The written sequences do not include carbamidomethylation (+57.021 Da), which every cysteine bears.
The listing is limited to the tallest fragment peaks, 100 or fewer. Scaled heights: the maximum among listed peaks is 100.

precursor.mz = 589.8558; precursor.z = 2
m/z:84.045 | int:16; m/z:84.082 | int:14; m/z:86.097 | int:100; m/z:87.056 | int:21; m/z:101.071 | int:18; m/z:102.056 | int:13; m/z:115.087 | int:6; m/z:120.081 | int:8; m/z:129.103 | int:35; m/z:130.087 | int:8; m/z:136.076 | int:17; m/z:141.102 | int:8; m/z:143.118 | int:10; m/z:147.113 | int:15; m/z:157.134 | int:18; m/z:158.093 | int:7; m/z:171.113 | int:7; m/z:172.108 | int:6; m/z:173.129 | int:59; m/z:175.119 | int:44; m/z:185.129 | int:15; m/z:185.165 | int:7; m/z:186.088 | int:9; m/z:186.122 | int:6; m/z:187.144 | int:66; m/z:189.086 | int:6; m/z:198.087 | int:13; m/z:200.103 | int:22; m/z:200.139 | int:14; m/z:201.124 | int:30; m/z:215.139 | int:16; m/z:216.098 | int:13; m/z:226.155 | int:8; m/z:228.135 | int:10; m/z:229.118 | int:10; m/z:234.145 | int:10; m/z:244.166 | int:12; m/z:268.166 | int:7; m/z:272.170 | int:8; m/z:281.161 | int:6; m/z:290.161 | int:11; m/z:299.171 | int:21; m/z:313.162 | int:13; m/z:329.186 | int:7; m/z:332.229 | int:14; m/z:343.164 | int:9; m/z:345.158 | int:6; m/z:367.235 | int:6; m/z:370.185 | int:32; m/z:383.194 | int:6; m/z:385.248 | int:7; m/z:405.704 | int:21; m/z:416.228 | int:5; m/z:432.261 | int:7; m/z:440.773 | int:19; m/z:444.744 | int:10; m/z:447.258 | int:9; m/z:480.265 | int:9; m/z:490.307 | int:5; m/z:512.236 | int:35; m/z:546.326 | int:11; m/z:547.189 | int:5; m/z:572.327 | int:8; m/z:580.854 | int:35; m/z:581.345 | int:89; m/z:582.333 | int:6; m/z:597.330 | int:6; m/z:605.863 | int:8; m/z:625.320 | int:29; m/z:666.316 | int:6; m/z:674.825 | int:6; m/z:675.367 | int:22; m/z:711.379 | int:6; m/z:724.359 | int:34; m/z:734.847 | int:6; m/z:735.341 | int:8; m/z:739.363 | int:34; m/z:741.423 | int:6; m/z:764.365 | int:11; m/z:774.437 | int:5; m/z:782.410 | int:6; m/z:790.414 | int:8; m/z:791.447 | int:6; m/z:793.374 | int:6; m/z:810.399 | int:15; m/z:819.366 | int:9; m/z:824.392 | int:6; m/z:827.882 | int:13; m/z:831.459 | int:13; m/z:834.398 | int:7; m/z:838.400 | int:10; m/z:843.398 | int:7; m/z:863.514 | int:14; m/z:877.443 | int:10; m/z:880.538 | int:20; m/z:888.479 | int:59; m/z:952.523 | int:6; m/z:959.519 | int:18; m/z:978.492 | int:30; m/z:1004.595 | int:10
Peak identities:
  175.119 y1 +R
  880.538 y7
  440.773 y7^2
  490.307 y8^2 +V
  200.103 b2 +QA
  299.171 b3 +V
  1004.595 b9
  158.093 y1-NH3
  863.514 y7-NH3
  432.261 y7-NH3^2
  281.161 b3-H2O
  101.071 a1
  172.108 a2
  580.854 prec-H2O^2
  581.345 prec-NH3^2
  268.166 internal AVP
  84.045 imm E-H2O
  86.097 imm L/I
  102.056 imm E
Proposed peptides:
  QAVPLLRPER: medium
Observed mass: 1177.697 Da

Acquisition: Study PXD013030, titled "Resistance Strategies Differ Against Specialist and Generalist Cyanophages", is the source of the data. Sample conditions: organism: Synechococcus; treatment: cyanophage infection. Cleaved with trypsin. Run on Q Exactive, fragmented with HCD.